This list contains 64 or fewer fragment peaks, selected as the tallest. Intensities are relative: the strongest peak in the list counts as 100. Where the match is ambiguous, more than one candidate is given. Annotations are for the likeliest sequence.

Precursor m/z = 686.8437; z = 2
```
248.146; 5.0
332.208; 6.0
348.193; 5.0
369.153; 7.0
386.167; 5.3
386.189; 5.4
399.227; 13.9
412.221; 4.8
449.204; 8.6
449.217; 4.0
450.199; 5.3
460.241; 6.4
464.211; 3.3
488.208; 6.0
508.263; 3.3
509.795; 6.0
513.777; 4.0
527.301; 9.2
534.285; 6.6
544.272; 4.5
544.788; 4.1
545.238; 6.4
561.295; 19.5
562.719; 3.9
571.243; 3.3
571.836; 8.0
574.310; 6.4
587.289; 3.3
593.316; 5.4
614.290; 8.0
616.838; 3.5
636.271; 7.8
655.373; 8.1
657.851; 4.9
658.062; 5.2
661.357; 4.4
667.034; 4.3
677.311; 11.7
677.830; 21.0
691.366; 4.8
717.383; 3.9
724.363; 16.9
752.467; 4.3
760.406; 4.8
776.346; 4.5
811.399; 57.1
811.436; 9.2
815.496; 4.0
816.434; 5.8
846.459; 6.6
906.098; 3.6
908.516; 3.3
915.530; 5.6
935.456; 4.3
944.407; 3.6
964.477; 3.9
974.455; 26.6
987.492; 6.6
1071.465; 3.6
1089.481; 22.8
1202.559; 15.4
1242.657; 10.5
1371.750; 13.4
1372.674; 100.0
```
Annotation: 399.23: b4, 449.20: int GLDY, 544.27: b5-H2O, 545.24: y9 2+, 561.30: y5, 677.83: precursor-H2O 2+, 724.36: y6, 811.40: y7, 974.46: y8, 1071.47: y9-H2O, 1089.48: y9, 1202.56: y10, 1372.67: precursor
Assignment: LGLDYSYDLASR [99%]
Modified residues: none; Calculated mass: 1371.6670 Da; Precursor error: +4.2 ppm; Organism: Bos taurus

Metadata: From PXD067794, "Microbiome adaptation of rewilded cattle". Derived from Bos taurus. Sample details: material: feces; setting: rewilded free-ranging herd, forest and coastal foraging; extract: microbial cell protein, in-gel tryptic digest. Digestion enzyme: trypsin. The experiment used timsTOF Pro as its mass spectrometer.